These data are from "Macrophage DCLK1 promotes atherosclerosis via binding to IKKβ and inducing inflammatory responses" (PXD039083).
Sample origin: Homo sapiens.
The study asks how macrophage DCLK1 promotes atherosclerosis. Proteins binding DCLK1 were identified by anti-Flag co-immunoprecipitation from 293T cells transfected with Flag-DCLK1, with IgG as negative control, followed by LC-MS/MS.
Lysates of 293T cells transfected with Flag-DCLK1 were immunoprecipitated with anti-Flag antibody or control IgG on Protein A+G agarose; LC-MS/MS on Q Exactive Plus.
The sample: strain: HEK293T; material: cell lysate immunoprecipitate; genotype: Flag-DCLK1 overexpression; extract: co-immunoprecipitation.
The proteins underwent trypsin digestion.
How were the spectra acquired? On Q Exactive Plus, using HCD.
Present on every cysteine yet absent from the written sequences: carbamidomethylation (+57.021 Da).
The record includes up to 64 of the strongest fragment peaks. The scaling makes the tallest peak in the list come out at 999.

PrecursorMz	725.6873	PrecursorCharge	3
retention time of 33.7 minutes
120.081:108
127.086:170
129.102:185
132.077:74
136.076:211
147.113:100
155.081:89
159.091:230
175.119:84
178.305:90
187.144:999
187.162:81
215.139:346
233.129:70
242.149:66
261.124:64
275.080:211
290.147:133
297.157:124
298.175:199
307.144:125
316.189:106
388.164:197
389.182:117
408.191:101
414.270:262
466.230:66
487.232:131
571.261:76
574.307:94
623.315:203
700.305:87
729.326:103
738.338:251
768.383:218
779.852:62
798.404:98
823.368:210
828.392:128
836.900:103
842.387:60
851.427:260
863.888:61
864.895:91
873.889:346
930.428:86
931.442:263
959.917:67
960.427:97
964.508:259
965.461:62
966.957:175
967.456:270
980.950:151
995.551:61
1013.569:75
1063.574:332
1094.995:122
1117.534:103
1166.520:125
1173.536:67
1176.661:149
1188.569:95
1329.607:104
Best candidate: TLTLTSTQYNSHKEYTCK
Certainty: very high
Modifications: only the fixed ones
Error: +4.0 ppm
Share of listed intensity explained: 41%
Precursor neutral mass: 2174.040 Da
Order taken from the database: T1-L2, N10-S11
Peaks accounted for:
120.081:108 ?
127.086:170 ?
129.102:185 y1-H2O+
132.077:74 ?
136.076:211 imm. Y
147.113:100 y1+
155.081:89 ?
159.091:230 ?
175.119:84 ?
178.305:90 ?
187.144:999 a2+
187.162:81 ?
215.139:346 b2+
233.129:70 ?
242.149:66 ?
261.124:64 ?
275.080:211 ?
290.147:133 ?
297.157:124 ?
298.175:199 b3-H2O+
307.144:125 y2+
316.189:106 b3+
388.164:197 ?
389.182:117 ?
408.191:101 y3+
414.270:262 ?
466.230:66 ?
487.232:131 ?
571.261:76 y4+
574.307:94 ?
623.315:203 ?
700.305:87 y5+
729.326:103 y11++
738.338:251 ?
768.383:218 ?
779.852:62 y12++
798.404:98 ?
823.368:210 y13++
828.392:128 y6+
836.900:103 ?
842.387:60 ?
851.427:260 ?
863.888:61 ?
864.895:91 y14-H2O++
873.889:346 y14++
930.428:86 y15++
931.442:263 ?
959.917:67 ?
960.427:97 ?
964.508:259 ?
965.461:62 y7+
966.957:175 ?
967.456:270 ?
980.950:151 y16++
995.551:61 ?
1013.569:75 ?
1063.574:332 ?
1094.995:122 ?
1117.534:103 ?
1166.520:125 y9+
1173.536:67 ?
1176.661:149 ?
1188.569:95 ?
1329.607:104 y10+